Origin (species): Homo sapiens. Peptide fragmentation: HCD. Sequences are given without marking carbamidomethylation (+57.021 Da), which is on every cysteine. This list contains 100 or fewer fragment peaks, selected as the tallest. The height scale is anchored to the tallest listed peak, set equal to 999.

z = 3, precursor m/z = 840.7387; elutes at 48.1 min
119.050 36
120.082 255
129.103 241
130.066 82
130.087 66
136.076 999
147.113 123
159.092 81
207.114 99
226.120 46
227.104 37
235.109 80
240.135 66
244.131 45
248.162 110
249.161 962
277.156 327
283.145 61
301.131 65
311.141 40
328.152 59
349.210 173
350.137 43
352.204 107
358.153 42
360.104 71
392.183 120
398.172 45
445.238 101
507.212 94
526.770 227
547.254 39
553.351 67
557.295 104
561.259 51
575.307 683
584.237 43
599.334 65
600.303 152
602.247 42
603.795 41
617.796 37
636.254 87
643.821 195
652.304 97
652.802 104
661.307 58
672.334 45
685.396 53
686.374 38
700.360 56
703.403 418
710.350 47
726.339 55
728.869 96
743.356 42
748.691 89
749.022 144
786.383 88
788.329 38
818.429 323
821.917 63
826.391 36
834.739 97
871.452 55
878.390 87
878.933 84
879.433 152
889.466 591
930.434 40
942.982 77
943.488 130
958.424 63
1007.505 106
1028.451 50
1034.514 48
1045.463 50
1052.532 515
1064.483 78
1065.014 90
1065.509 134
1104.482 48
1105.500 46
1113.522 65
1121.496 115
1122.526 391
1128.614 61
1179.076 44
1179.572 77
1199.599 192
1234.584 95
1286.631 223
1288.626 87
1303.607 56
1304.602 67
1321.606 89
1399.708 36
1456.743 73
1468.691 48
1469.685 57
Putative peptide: YLDDEKNWGLSFYADKPETTK (very strong)
Precursor mass error: +3.4 ppm
Backbone bonds with an ion: 19 of 20
Protein: Alpha-1-acid glycoprotein 2 (ORM2, P19652)
Protein's organism: Homo sapiens
Neutral mass: 2519.194 Da
Residues whose order the peaks leave open: P17-E18
Interpreted peaks: 147.113 y1 | 248.162 y2 | 349.210 y3 | 575.307 y5 | 703.403 y6 | 352.204 y6++ | 818.429 y7 | 889.466 y8 | 445.238 y8++ | 1052.532 y9 | 526.770 y9++ | 1199.599 y10 | 600.303 y10++ | 1286.631 y11 | 643.821 y11++ | 1399.708 y12 | 700.360 y12++ | 1456.743 y13 | 728.869 y13++ | 821.917 y14++ | 878.933 y15++ | 942.982 y16++ | 1007.505 y17++ | 1065.014 y18++ | 710.350 y18+++ | 1122.526 y19++ | 748.691 y19+++ | 1179.076 y20++ | 786.383 y20+++ | 277.156 b2 | 392.183 b3 | 507.212 b4 | 636.254 b5 | 878.390 b7 | 1064.483 b8 | 1121.496 b9 | 1234.584 b10 | 617.796 b10++ | 1321.606 b11 | 661.307 b11++ | 1468.691 b12 | 129.103 y1-H2O | 130.087 y1-NH3 | 557.295 y5-H2O | 685.396 y6-H2O | 686.374 y6-NH3 | 871.452 y8-H2O | 1034.514 y9-H2O | 1113.522 y19-H2O++ | 1303.607 b11-H2O | 652.304 b11-H2O++ | 652.802 b11-NH3++ | 249.161 a2 | 834.739 precursor-H2O+++ | 207.114 int. SF-CO | 227.104 int. PE | 235.109 int. SF | 244.131 int. DK | 283.145 int. FY-CO | 301.131 int. NW | 311.141 int. FY | 328.152 int. PET | 350.137 int. YAD | 358.153 int. NWG | 360.104 int. DDE | 398.172 int. SFY | 120.082 immonium F | 136.076 immonium Y | 159.092 immonium W | 749.022 y19+++ M+1 | 879.433 y15++ M+1 | 943.488 y16++ M+1 | 1065.509 y18++ M+1 | 1179.572 y20++ M+1 | 1304.602 b11-H2O M+1 | 1469.685 b12 M+1